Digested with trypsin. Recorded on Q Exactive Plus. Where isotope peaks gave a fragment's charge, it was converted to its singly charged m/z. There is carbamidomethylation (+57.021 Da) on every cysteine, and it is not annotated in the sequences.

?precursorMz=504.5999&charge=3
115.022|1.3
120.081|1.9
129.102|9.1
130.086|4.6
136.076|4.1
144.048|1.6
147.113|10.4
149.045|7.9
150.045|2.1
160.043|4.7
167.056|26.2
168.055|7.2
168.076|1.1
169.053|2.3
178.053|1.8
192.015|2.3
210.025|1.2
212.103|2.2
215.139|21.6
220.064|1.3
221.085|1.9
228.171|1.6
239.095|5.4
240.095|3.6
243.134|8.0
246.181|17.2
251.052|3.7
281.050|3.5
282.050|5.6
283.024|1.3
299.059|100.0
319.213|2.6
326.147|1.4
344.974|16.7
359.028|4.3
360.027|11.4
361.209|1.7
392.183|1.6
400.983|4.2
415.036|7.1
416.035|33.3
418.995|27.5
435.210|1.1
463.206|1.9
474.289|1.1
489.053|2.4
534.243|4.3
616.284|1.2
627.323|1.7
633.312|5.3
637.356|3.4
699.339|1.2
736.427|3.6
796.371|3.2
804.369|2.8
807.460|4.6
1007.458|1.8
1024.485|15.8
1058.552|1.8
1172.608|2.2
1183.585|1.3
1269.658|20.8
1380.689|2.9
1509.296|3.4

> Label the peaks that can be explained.
147.113 [y1] | 246.181 [y2] | 361.209 [y3] | 474.289 [y4] | 637.356 [y5] | 736.427 [y6] | 807.460 [y7] | 1172.608 [y10] | 1269.658 [y11] | 243.134 [b2] | 129.102 [y1-H2O] | 130.086 [y1-NH3] | 228.171 [y2-H2O] | 1380.689 [y12-H2O] | 215.139 [a2] | 326.147 [internal-PNN] | 392.183 [internal-YLD] | 463.206 [internal-PNNH] | 534.243 [internal-PNNHA] | 633.312 [internal-PNNHAV] | 136.076 [immonium Y]

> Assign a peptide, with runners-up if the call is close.
IEPNNHAVYLDVK (confident)